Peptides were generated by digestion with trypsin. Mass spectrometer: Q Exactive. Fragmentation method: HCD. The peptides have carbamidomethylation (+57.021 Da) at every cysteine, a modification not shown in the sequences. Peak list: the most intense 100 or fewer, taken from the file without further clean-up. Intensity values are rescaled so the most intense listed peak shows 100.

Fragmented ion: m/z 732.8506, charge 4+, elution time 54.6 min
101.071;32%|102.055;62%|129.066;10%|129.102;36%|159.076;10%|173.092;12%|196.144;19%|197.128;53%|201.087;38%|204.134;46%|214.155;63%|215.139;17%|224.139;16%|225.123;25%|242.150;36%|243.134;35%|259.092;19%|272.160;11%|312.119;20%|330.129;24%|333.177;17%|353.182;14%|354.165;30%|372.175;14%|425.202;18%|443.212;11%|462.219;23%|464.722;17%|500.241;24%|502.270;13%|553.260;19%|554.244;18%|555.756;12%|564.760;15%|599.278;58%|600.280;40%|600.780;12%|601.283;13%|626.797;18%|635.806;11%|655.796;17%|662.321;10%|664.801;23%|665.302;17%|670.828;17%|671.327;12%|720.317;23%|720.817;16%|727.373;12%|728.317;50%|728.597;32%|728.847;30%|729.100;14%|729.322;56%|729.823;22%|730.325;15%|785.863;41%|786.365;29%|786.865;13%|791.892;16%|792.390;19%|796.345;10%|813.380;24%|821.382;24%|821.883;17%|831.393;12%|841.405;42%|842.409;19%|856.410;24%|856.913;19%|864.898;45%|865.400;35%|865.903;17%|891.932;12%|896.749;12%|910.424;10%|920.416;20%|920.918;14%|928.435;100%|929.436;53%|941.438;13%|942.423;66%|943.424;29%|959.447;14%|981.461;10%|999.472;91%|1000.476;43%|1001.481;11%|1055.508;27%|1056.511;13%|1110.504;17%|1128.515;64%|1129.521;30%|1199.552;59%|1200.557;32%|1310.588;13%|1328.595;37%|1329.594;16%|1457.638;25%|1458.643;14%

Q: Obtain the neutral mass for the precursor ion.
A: Evaluating 4 × (m/z − 1.00728) gives 2927.373 Da.

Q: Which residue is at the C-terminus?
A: Lysine, K.

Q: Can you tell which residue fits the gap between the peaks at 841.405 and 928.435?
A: Taking the difference yields 87.030, in agreement with serine (S), residue mass 87.032.

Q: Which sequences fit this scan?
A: QLEAEKMELQSALEEAEASLEHEEGK
Posterior probability: 0.99

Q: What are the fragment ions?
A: a1 = 101.071, Imm-E = 102.055, y1-H2O = 129.102, int(SA) = 159.076, int(EA-CO) = 173.092, int(EA) = 201.087, y2 = 204.134, a2 = 214.155, int(LE-CO) = 215.139, b2-H2O = 224.139, b2-NH3 = 225.123, b2 = 242.150, int(LE) = 243.134, int(EE) = 259.092, int(SAL) = 272.160, int(EAE-H2O) = 312.119, int(EAE) = 330.129, y3 = 333.177, b3-H2O = 353.182, b3-NH3 = 354.165, int(LEE) = 372.175, b4-NH3 = 425.202, int(LEAE) = 443.212, y4 = 462.219, y8^2 = 464.722, y9^2 = 500.241, int(KMEL) = 502.270, b5-H2O = 553.260, b5-NH3 = 554.244, y10-H2O^2 = 555.756, y10^2 = 564.760, y5 = 599.278, y5 iso1 = 600.280, y5 iso2 = 601.283, b11-NH3^2 = 635.806, y12-H2O^2 = 655.796, y12^2 = 664.801, y12^2 iso1 = 665.302, b12-H2O^2 = 670.828, b12-H2O^2 iso1 = 671.327, y13-H2O^2 = 720.317, y13-H2O^2 iso1 = 720.817, b13-H2O^2 = 727.373, y6 = 728.317, precursor-NH3^4 = 728.597, precursor-NH3^4 iso1 = 728.847, precursor-NH3^4 iso2 = 729.100, y13^2 = 729.322, y13^2 iso1 = 729.823, y13^2 iso2 = 730.325, y14^2 = 785.863, y14^2 iso1 = 786.365, y14^2 iso2 = 786.865, b14-H2O^2 = 791.892, b14-NH3^2 = 792.390, b7-NH3 = 813.380, y15^2 = 821.382, y15^2 iso1 = 821.883, y7 = 841.405, y7 iso1 = 842.409, b15-H2O^2 = 856.410, b15-H2O^2 iso1 = 856.913, y16^2 = 864.898, y16^2 iso1 = 865.400, y16^2 iso2 = 865.903, b16-H2O^2 = 891.932, y8-H2O = 910.424, y17-NH3^2 = 920.416, y17-NH3^2 iso1 = 920.918, y8 = 928.435, y8 iso1 = 929.436, b8-H2O = 941.438, b8-NH3 = 942.423, b8-NH3 iso1 = 943.424, b8 = 959.447, y9-H2O = 981.461, y9 = 999.472, y9 iso1 = 1000.476, y9 iso2 = 1001.481, b9-NH3 = 1055.508, b9-NH3 iso1 = 1056.511, y10-H2O = 1110.504, y10 = 1128.515, y10 iso1 = 1129.521, y11 = 1199.552, y11 iso1 = 1200.557, y12-H2O = 1310.588, y12 = 1328.595, y12 iso1 = 1329.594, y13 = 1457.638, y13 iso1 = 1458.643

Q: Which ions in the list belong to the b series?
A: b2 and b8.

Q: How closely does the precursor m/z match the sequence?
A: The calculated m/z equals 732.8499; accordingly, the error equals +0.9 ppm.